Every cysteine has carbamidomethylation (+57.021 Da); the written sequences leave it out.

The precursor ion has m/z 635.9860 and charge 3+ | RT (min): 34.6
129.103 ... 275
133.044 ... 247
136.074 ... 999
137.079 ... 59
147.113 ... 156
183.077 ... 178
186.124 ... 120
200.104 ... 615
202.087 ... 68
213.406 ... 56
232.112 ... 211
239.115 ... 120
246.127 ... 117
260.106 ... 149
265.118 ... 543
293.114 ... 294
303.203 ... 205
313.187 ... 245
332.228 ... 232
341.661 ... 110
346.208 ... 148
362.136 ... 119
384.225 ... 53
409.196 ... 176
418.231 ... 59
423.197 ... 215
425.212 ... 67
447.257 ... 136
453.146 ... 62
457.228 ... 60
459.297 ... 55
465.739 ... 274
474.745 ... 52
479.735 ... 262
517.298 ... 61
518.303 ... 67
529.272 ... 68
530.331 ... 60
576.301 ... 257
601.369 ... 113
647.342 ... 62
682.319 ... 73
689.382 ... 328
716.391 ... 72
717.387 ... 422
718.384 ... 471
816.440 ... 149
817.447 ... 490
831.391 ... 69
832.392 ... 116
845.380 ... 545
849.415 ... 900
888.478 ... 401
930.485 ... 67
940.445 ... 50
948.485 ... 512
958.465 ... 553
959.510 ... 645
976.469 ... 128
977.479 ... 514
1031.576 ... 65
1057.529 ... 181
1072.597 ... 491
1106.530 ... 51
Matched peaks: 147.11 = y1 +K, 332.23 = y3 +GK, 447.26 = y4 +D, 576.30 = y5 +E, 689.38 = y6 +L, 849.42 = y7 +C, 425.21 = y7++, 948.49 = y8 +V, 474.75 = y8++, 682.32 = b6, 341.66 = b6++, 845.38 = b7 +Y, 423.20 = b7++, 958.47 = b8 +I, 479.74 = b8++, 1057.53 = b9 +V, 529.27 = b9++, 129.10 = y1-H2O, 832.39 = y7-NH3, 465.74 = y8-H2O++, 940.45 = b8-H2O, 186.12 = internal GK, 232.11 = internal VC-CO, 260.11 = internal VC, 133.04 = immonium C(cam), 136.07 = immonium Y, 137.08 = immonium Y isotope
Peptide: KSVHDDYIVCLEDGKK
How sure: 99%
Modifications: only the fixed ones; Calculated mass: 1904.9302 Da; Protein's organism: Brucella abortus; Residues the ladder does not order: K1-D6, G14-K15
Looks chimeric with: YECVAEVDGVK, charge 2, m/z 634.80; its peaks: 293.11 = b2, 303.20 = y3, 418.23 = y4, 453.15 = b3, 517.30 = y5

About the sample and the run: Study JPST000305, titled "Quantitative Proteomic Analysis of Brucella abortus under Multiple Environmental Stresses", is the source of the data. Derived from Brucella abortus. Experimental condition: strain: 104-M; material: cells. The protein sample was treated with trypsin for digestion. The mass spectrometer used for acquisition was Q Exactive.